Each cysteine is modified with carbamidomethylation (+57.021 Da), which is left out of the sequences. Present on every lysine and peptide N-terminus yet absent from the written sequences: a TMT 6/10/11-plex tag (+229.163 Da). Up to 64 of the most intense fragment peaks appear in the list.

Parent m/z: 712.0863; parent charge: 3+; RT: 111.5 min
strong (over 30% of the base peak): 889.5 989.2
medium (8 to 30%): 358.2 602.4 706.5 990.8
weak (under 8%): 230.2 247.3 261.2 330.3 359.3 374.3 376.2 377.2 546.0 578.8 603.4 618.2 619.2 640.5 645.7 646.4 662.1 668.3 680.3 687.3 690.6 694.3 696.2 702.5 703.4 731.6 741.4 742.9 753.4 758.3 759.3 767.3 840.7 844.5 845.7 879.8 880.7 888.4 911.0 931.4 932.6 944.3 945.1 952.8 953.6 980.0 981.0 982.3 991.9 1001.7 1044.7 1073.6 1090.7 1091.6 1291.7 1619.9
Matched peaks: {"a1": 330.3, "b1": 358.2, "b1 13C": 359.3, "y1": 376.2, "y1 13C": 377.2, "y3": 602.4, "y3 13C": 603.4, "y9++": 645.7, "y10++": 702.5, "p-H2O+++": 706.5, "b4": 731.6, "y11++": 759.3, "b11++": 767.3, "b5": 844.5, "y13++": 889.5, "y7": 1090.7, "y7 13C": 1091.6}
Candidate sequences:
1. QPYILSIGQFRPEK (very strong)
Mods: only the fixed ones | Calculated mass: 2133.2352 Da | Mass error: +0.9 ppm | From protein: GDP-Man:Man(3)GlcNAc(2)-PP-Dol alpha-1,2-mannosyltransferase (PAPYR_5396, A0ABQ8UI24) | Measured neutral mass: 2133.237 Da

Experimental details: Sample from Paratrimastix pyriformis. Recorded for this sample: material: cells; tmt channels: differential centrifugation subcellular fractions (LOPIT). Peptides were produced with trypsin as the protease. Measured on Orbitrap Fusion (CID). Expect fragment mass errors of up to 0.5 m/z.